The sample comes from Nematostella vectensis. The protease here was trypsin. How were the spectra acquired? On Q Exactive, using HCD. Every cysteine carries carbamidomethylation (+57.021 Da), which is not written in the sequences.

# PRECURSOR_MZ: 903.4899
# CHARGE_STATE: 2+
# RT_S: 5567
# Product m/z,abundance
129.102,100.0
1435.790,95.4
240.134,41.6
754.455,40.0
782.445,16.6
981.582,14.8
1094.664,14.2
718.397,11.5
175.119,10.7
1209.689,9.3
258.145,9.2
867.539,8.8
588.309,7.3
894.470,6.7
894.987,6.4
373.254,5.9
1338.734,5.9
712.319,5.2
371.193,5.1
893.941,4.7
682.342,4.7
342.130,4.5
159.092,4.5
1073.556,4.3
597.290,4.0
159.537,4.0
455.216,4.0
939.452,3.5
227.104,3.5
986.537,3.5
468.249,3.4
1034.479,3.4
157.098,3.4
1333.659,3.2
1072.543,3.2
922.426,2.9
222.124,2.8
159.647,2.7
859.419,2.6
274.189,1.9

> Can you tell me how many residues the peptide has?
It contains 16 residues.

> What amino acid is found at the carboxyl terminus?
Arginine, R.

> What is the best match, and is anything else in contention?
* [Acetyl]-AEKPEDLNLPNAVVVR [very strong]

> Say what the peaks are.
| m/z | ion |
|---|---|
| 175.119 | y1 |
| 274.189 | y2 |
| 373.254 | y3 |
| 754.455 | y7 |
| 867.539 | y8 |
| 981.582 | y9 |
| 1094.664 | y10 |
| 1209.689 | y11 |
| 1338.734 | y12 |
| 1435.790 | y13 |
| 718.397 | y13++ |
| 782.445 | y14++ |
| 371.193 | b3 |
| 468.249 | b4 |
| 597.290 | b5 |
| 712.319 | b6 |
| 894.987 | precursor-NH3++ |
| 227.104 | internal PE |
| 240.134 | internal EK-H2O |
| 258.145 | internal EK |
| 342.130 | internal PED |
| 455.216 | internal PEDL |
| 682.342 | internal PEDLNL |

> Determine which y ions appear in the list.
y1, y2, y3, y7, y8, y9, y10, y11, y12, y13 and y14.